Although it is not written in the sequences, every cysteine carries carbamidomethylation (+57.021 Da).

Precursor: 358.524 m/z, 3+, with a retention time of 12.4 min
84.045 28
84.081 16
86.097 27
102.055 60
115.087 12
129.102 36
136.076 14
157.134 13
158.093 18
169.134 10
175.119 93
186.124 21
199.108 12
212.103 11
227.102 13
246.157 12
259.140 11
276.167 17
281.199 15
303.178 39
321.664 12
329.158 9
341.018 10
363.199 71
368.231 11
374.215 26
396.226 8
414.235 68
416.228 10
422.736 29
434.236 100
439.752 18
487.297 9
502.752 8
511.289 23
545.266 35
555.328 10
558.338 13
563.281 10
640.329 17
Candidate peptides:
1. GKLDPEASTR 0.99
Mods: none; Chemical formula: C44H76N14O17; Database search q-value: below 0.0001; Source protein: Type I-E CRISPR-associated protein Cas7/Cse4/CasC (FRAAL0455, Q0RTG8); Species: Frankia alni; Stretches of unproven order: G1-K2, L3-D4
Labelled peaks:
* 434.236 = y4
* 175.119 = y1
* 363.199 = y3
* 414.235 = b4
* 102.055 = immonium E
* 545.266 = y5-H2O
* 84.045 = immonium E-H2O
* 86.097 = immonium L/I
* 511.289 = b5
* 186.124 = b2
* 158.093 = y1-NH3
* 276.167 = y2
* 640.329 = b6
* 84.081 = immonium K-NH3
* 281.199 = b3-H2O
* 227.102 = internal-PE
* 199.108 = b4-NH3^2
* 321.664 = y6-H2O^2
* 259.140 = y2-NH3
* 416.228 = y4-H2O
* 563.281 = y5
* 396.226 = b4-H2O

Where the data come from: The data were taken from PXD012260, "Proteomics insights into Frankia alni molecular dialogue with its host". Organism(s): Frankia alni ACN14a. The sample: strain: ACN14a. Enzyme used for proteolysis: trypsin. Instrument | Q Exactive.